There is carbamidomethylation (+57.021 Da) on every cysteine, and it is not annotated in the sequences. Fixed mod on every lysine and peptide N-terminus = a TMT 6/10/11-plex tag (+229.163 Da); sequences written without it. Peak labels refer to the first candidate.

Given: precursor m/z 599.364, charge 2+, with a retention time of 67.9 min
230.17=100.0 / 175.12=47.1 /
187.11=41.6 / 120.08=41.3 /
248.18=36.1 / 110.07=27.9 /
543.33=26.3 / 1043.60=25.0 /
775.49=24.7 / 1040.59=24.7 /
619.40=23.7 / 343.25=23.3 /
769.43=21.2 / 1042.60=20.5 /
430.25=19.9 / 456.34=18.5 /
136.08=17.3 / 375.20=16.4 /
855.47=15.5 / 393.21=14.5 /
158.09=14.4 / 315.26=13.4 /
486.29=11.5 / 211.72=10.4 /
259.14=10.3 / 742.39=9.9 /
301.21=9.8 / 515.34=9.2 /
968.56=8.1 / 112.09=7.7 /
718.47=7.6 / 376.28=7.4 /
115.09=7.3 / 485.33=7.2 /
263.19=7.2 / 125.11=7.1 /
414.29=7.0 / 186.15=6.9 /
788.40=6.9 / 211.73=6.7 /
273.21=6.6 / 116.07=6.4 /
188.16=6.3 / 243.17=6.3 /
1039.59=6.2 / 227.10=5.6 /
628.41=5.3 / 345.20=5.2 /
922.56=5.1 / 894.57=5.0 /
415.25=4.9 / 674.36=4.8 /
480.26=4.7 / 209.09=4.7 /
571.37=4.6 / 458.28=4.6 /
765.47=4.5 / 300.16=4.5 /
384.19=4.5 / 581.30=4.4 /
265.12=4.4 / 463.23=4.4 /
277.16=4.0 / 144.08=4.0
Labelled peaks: 175.12 = y1 +R; 480.26 = y4 +GFT; 742.39 = y6 +YV; 855.47 = y7 +L; 343.25 = b1 +L; 456.34 = b2 +L; 619.40 = b3 +Y; 718.47 = b4 +V; 775.49 = b5 +G; 922.56 = b6 +F; 158.09 = y1-NH3; 259.14 = y2-NH3; 463.23 = y4-NH3; 315.26 = a1; 894.57 = a6; 112.09 = Imm-R-NH3; 120.08 = Imm-F; 136.08 = Imm-Y; 230.17 = tag ion
Best hit: LLYVGFTR
Assignment confidence: 0.99
Calculated mass: 1196.7120 Da; Bond coverage: 7 of 7; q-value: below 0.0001; Neutral mass: 1196.713 Da

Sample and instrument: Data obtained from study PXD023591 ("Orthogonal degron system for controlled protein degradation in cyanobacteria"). Biological source: Synechococcus elongatus PCC 7942 = FACHB-805. Sample conditions: strain: PCC 7942; method: TMT labelling, nanoLC-MS/MS Q Exactive HF-X, HCD DDA; mixed conditions: uninduced, 2 h induced, 4 h induced degron system (3 replicates each). Digest: trypsin.